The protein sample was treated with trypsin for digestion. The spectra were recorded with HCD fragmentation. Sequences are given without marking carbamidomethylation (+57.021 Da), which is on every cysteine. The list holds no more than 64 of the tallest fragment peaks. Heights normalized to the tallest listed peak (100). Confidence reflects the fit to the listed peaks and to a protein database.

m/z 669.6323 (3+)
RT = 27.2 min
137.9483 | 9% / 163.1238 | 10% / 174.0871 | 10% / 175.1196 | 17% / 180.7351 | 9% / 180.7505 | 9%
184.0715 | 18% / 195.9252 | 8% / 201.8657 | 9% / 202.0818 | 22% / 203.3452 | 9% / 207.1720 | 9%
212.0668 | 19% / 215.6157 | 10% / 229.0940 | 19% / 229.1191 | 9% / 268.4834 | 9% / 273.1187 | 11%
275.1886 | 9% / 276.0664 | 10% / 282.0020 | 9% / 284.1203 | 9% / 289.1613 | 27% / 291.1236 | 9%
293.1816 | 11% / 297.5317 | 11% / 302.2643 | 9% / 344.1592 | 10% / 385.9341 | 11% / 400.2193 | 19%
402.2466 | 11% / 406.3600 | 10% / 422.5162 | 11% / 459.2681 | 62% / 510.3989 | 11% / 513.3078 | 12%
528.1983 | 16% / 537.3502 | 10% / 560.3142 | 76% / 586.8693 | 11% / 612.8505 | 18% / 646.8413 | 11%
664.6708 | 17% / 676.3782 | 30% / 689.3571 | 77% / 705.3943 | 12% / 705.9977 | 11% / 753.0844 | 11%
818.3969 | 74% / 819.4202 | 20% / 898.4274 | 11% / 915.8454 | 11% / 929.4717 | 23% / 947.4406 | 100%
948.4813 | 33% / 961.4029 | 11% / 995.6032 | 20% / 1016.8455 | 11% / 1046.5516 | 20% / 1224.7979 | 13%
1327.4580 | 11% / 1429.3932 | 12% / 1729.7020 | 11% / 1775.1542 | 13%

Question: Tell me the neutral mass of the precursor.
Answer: Multiplying (m/z − 1.00728) by 3 gives a neutral mass of 2005.875 Da.

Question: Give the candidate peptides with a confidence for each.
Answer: NNQK[GG]CDSVEEETGINR, probability 99%

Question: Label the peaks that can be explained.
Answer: 947.4406 = y8 | 689.3571 = y6 | 560.3142 = y5 | 818.3969 = y7 | 459.2681 = y4 | 289.1613 = y2 | 229.0940 = b2 | 212.0668 = b2-NH3 | 175.1196 = y1 | 402.2466 = y3 | 276.0664 = internal CD | 229.1191 = internal VE